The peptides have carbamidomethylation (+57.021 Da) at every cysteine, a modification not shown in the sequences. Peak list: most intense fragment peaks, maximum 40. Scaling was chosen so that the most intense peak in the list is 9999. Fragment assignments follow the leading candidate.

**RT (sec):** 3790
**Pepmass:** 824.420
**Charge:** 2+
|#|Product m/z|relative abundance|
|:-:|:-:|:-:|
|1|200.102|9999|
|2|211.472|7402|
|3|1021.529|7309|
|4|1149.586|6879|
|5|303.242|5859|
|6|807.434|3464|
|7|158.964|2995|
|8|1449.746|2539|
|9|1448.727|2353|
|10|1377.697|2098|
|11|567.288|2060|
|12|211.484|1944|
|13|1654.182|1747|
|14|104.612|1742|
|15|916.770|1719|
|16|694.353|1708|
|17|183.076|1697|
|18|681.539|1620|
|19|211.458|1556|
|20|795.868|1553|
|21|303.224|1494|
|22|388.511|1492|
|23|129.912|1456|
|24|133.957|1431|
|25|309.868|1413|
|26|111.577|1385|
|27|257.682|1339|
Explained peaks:
| m/z | ion |
|---|---|
| 200.102 | b2 |
| 1021.529 | y8 |
| 1149.586 | y9 |
| 807.434 | y6 |
| 1448.727 | y12 |
| 1377.697 | y11 |
| 694.353 | y5 |
| 183.076 | b2-NH3 |
Hits:
1. AQADLQDVLYELNR (90%)
Calculated mass: 1646.8264 Da
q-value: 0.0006
Species: Synechocystis sp.
Precursor neutral mass: 1646.825 Da

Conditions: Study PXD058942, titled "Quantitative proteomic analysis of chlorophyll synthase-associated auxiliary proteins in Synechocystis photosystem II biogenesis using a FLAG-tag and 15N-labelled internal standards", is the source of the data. Origin (species): Synechocystis sp. PCC 6803. Experimental condition: strain: FLAG-ChlG/ΔchlG/ΔhliC; genotype: FLAG-tagged ChlG, chlG deletion, hliC knockout; material: thylakoid membranes; treatment: high light (300 µmol photons m-2 s-1); time: 2 h high light; medium: BG11; extract: anti-FLAG pulldown of FLAG-ChlG complexes. Peptides were produced with trypsin as the protease. Mass spectrometer: Q Exactive HF.